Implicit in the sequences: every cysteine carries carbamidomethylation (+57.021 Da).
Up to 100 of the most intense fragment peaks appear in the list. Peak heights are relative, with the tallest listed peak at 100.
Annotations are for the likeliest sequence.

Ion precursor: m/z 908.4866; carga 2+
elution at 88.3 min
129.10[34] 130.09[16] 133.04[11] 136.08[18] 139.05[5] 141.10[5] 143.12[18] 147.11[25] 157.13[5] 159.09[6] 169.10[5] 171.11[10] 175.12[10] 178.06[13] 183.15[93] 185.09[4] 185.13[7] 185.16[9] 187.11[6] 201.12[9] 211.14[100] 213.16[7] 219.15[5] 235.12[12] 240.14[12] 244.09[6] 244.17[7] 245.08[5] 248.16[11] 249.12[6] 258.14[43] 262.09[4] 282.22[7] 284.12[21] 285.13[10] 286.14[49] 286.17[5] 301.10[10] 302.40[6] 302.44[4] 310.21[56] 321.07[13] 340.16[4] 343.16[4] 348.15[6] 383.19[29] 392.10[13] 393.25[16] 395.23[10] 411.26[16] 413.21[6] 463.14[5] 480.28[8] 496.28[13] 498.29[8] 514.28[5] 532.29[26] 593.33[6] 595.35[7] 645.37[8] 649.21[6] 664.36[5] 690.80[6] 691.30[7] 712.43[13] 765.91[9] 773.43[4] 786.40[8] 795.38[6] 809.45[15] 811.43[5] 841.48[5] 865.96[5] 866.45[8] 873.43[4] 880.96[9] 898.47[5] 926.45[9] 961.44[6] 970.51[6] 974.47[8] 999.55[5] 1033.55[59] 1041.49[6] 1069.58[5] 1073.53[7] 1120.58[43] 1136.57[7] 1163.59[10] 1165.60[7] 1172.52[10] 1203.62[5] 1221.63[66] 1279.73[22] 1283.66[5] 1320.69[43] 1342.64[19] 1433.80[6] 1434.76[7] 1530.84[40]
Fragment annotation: y1 +K 147.11; y2 +T 248.16; y3 +F 395.23; y4 +H 532.29; y5 +I 645.37; y6 +Q 773.43; y8 +PY 1033.55; y9 +S 1120.58; y10 +T 1221.63; y11 +V 1320.69; y13 +PI 1530.84; y13++ 765.91; b3 +(+27.99)-SGI 286.14; b4 +P 383.19; b5 +I 496.28; b6 +V 595.35; y1-H2O 129.10; y1-NH3 130.09; y4-H2O 514.28; y10-H2O 1203.62; a3 258.14; internal-PIV 310.21; internal-SPY 348.15; internal-PIVT 411.26; internal-PIVTS 498.29; internal-PYQIHF 786.40; imm Y 136.08
Possible sequences: {"(+27.99)-SGIPIVTSPYQIHFTK": "65%", "S(+27.99)GIPIVTSPYQIHFTK": "25%"}
These differ only in where the modification sits.
Measured neutral mass: 1814.959 Da

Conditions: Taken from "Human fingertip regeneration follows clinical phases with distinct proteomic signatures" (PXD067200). Sampled organism(s): Homo sapiens. Conditions of this sample: material: wound fluid; clinical group: fingertip amputation wound; treatment: silicone finger cap. Proteins were proteolysed with trypsin. Which instrument? Q Exactive HF.